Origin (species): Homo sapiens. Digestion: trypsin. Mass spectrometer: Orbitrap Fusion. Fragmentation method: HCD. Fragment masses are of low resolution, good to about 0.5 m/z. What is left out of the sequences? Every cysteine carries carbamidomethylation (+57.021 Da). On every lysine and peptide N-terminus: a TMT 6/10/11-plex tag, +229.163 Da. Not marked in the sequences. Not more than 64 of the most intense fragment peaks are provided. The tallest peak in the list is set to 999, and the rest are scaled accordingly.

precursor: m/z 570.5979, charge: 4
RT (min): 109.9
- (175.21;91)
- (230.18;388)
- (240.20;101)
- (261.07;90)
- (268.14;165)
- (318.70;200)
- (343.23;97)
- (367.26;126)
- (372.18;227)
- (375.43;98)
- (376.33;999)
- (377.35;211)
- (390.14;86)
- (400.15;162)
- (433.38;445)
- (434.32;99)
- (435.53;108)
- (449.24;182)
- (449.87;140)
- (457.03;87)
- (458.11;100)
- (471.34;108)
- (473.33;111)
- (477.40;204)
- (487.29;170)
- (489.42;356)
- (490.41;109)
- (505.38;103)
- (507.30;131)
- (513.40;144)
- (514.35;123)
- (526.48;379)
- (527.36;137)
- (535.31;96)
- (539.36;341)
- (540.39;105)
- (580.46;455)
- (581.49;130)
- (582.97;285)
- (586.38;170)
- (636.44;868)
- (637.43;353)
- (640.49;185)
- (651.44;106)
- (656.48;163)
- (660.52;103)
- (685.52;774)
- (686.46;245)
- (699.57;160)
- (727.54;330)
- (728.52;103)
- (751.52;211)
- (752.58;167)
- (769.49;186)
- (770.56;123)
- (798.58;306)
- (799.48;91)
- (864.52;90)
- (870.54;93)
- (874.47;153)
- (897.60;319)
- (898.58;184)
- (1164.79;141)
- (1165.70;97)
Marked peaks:
376.33,y1
636.44,y3
526.48,b8^2
637.43,y3 isotope
539.36,y2
897.60,b6
582.97,b9^2
751.52,b5-18
318.70,y3^2
769.49,b5
898.58,b6 isotope
449.24,b6^2
1164.79,b9
540.39,y2 isotope
375.43,y4^2
1165.70,b9 isotope
Putative peptide: FHALAQPGLPGLVLPYK
Probability: 99%
Explained intensity: 37% | Bond coverage: 8 of 16 | Source protein: DNA replication factor Cdt1 (CDT1, Q9H211) | Residues: 173-189 | Taxon: Homo sapiens | Precursor neutral mass: 2278.362 Da | Order not fixed by the main ion series: F1-A5, P7-G8, P10-V13